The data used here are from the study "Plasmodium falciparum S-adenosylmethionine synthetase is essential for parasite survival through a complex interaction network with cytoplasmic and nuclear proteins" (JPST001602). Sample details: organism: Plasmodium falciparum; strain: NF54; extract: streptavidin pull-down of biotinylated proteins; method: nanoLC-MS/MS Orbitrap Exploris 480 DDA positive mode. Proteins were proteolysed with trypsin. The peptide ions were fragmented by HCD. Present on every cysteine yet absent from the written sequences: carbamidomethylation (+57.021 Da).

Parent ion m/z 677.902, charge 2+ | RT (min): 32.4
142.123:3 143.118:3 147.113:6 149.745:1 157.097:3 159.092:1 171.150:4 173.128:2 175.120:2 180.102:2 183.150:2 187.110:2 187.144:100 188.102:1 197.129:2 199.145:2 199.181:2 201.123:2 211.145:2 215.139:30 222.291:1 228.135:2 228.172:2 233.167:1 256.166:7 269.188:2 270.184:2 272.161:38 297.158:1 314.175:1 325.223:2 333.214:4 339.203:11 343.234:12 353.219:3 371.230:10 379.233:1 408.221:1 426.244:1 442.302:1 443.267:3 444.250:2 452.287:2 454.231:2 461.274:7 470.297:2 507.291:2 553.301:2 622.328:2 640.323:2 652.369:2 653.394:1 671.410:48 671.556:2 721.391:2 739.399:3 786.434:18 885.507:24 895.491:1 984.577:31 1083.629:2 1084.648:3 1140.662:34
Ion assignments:
a2 187.144
y6 671.410
b3 272.161
y11 1140.662
y9 984.577
b2 215.139
y8 885.507
y7 786.434
a4 343.234
internal PIQ 339.203
b4 371.230
internal GVV 256.166
y4 461.274
y1 147.113
y3 333.214
internal VV-CO 171.150
b4-H2O 353.219
internal GV 157.097
y4-H2O 443.267
internal VV 199.145
internal PI 211.145
internal PI-CO 183.150
b5-H2O 452.287
internal DPIQ 454.231
y4-NH3 444.250
b5 470.297
internal SV 187.110
y2-H2O 228.172
internal IGV 270.184
b2-H2O 197.129
y6-H2O 653.394
a5 442.302
Ranked matches:
- TIGVVVDPIQSVK, 99%
Calculated monoisotopic mass: 1353.7868 Da | Share of listed intensity explained: 88% | Backbone bonds with an ion: 9 of 12 | Residues the ladder does not order: T1-I2, P8-I9, S11-V12